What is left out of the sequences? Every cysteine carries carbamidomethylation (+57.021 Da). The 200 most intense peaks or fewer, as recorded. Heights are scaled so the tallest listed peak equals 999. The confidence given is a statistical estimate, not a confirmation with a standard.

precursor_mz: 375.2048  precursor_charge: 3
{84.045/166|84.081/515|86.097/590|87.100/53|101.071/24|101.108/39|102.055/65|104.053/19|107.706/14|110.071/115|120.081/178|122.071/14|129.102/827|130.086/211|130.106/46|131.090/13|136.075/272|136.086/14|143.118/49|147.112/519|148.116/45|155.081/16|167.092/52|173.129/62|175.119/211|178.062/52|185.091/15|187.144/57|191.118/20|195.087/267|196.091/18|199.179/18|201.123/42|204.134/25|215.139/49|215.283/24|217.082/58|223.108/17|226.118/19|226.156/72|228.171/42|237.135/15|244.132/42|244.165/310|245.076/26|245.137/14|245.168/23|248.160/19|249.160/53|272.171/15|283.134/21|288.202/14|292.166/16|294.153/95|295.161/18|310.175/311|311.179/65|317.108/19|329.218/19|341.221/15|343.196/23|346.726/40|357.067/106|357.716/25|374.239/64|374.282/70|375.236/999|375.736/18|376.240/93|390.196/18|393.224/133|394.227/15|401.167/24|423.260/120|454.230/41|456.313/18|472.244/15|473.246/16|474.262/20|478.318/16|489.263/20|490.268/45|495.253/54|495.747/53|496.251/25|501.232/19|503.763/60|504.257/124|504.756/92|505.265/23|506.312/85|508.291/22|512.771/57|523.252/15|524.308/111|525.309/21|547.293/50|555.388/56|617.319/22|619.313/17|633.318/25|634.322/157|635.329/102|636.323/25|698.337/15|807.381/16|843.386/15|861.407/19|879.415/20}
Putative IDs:
  VKDEQTLYK (99%)
Modified residues: none | Theoretical neutral mass: 1122.5921 Da | Bonds covered: 8 of 8 | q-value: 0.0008 | Source protein: Trifunctional enzyme subunit alpha, mitochondrial (A0A7M7GF85) | Location: 111-119 | Measured neutral mass: 1122.593 Da
Fragment matches:
ion	m/z
E-H2O immonium	84.045
K-NH3 immonium	84.081
L/I immonium	86.097
L/I immonium M+1	87.100
Q immonium	101.071
K immonium	101.108
E immonium	102.055
y1-H2O	129.102
y1-NH3	130.086
y1-H2O M+1	130.106
y1-NH3 M+1	131.090
Y immonium	136.075
y1	147.112
y1 M+1	148.116
b2	228.171
y2-H2O	292.166
y2	310.175
y2 M+1	311.179
b3	343.196
y3	423.260
b4-H2O	454.230
b4	472.244
internal KDEQ	501.232
y8-H2O^2	503.763
y8-NH3^2	504.257
y8-NH3^2 M+1	504.756
y8^2	512.771
y4	524.308
y4 M+1	525.309
y7-NH3	879.415

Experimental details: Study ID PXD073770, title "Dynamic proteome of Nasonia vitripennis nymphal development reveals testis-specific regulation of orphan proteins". The sample was taken from Nasonia vitripennis. Protease used: trypsin. The mass spectrometer used for acquisition was Q Exactive HF.